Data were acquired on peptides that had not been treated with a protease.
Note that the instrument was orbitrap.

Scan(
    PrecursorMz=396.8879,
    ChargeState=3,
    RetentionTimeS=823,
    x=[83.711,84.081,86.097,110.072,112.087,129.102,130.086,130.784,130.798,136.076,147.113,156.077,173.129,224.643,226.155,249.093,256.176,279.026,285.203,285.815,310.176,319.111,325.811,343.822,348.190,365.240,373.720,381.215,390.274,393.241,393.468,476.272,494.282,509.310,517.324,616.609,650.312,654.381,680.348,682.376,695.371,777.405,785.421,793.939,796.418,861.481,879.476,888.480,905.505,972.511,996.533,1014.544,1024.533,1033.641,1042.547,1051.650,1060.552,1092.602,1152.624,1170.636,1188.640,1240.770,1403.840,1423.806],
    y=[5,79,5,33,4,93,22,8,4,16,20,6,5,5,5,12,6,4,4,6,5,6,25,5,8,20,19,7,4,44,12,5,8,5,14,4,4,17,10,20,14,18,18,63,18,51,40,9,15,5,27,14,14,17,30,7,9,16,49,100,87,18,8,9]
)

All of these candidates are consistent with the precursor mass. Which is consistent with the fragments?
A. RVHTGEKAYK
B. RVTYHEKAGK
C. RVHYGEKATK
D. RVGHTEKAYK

A

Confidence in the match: firm
Fragment annotation: 129.102: y1-H2O, 1188.640: precursor, 84.081: immonium K-NH3, 861.481: b8-H2O, 393.241: b3, 879.476: b8, 110.072: immonium H, 1042.547: b9, 130.086: y1-NH3, 365.240: a3, 147.113: y1, 796.418: y7, 136.076: immonium Y, 695.371: y6, 1024.533: b9-H2O, 1014.544: y9-H2O, 680.348: b6, 494.282: b4, 348.190: y6(2+), 381.215: y3, 256.176: b2, 476.272: b4-H2O, 509.310: y4, 310.176: y2, 112.087: immonium R-NH3